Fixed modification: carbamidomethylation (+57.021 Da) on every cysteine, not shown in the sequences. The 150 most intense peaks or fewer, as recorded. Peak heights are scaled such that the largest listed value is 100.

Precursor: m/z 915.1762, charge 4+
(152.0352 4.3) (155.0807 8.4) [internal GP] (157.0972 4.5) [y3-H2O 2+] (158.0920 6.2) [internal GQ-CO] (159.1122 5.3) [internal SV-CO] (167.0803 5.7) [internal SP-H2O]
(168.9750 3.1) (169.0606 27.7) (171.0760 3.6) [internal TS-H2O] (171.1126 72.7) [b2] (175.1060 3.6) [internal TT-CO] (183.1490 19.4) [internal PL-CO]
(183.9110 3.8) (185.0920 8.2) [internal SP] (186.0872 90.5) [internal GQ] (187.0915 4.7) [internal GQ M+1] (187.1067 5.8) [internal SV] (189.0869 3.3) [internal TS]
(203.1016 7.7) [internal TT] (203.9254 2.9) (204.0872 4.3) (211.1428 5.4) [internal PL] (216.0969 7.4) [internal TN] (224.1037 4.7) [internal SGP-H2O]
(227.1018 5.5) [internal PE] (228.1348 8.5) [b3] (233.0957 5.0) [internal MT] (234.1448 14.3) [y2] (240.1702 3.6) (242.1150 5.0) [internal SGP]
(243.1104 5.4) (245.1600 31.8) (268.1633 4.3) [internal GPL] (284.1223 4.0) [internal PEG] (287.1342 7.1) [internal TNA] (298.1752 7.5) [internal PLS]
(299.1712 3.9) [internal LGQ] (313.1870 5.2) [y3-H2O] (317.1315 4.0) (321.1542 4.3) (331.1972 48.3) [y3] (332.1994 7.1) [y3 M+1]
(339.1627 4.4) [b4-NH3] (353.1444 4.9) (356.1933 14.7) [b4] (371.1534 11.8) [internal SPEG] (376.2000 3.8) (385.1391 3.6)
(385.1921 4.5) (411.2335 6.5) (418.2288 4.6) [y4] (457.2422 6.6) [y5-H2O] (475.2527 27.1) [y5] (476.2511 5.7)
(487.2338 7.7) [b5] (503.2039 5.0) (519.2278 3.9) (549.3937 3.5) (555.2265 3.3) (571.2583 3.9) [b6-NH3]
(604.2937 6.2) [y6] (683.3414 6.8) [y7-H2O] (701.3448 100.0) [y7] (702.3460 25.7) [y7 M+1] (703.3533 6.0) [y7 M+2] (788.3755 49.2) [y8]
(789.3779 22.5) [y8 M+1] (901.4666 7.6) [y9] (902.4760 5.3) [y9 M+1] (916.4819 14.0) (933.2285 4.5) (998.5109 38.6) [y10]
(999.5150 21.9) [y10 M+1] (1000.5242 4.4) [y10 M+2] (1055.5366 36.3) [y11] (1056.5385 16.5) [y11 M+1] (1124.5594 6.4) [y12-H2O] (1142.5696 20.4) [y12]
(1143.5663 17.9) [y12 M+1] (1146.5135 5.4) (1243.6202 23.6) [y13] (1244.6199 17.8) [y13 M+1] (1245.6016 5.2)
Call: GLGQMTTNADTDGDSYKDKTESVTSGPLSPEGSPSK
Certainty: probable, 90%
Other candidates: none found
Modifications: none; Elemental formula: C150H241N41O63S; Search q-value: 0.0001; Protein match: Beta-adducin (Add2, Q9QYB8); Residues: 664-699; Neutral mass: 3656.676 Da

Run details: This one is from Mus musculus. The sample was digested using trypsin. Spectra were acquired by HCD fragmentation; the instrument was Q Exactive.